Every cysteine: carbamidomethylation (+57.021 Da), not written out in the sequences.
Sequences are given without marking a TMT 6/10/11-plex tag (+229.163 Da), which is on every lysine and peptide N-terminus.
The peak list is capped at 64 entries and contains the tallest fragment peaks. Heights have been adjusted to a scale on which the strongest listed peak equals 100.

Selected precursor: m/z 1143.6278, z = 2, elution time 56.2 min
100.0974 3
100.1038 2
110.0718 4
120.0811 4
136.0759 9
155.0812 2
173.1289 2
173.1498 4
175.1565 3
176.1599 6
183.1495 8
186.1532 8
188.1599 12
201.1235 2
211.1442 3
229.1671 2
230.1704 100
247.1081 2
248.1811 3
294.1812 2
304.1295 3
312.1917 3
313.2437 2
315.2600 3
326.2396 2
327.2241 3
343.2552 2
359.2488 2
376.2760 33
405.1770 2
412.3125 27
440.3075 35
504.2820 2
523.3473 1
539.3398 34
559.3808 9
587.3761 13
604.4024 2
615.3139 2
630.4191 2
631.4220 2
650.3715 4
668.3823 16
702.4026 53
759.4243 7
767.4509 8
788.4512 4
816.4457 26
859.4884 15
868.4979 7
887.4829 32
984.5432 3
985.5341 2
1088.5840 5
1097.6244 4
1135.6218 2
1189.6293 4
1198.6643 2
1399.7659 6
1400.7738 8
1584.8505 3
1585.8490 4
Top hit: PLFDGGAPITGYTVEYK [very high]
PTMs: only the fixed ones; Theoretical neutral mass: 2285.2349 Da; Backbone bonds with an ion: 15 of 16; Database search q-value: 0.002; From protein: Titin (Ttn, A2ASS6); Protein positions: 27896-27912; Species: Mus musculus
Peak annotations: 120.0811 is imm. F, 136.0759 is imm. Y, 173.1289 is internal TV-CO, 183.1495 is internal PI-CO, 201.1235 is internal TV, 211.1442 is internal PI, 230.1704 is intact tag, 294.1812 is internal PIT-H2O, 312.1917 is internal PIT, 327.2241 is b1, 359.2488 is y1-NH3, 376.2760 is y1, 412.3125 is a2, 440.3075 is b2, 539.3398 is y2, 559.3808 is a3, 587.3761 is b3, 650.3715 is y3-H2O, 668.3823 is y3, 702.4026 is b4, 759.4243 is b5, 767.4509 is y4, 788.4512 is a6, 816.4457 is b6, 859.4884 is a7, 868.4979 is y5, 887.4829 is b7, 984.5432 is b8, 1088.5840 is y7, 1097.6244 is b9, 1189.6293 is y8, 1198.6643 is b10, 1399.7659 is y10, 1400.7738 is y10 isotope, 1584.8505 is y13, 1585.8490 is y13 isotope

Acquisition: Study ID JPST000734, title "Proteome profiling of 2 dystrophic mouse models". The sample was taken from Mus musculus. Protease used: trypsin. Instrument: Q Exactive (fragmentation by HCD).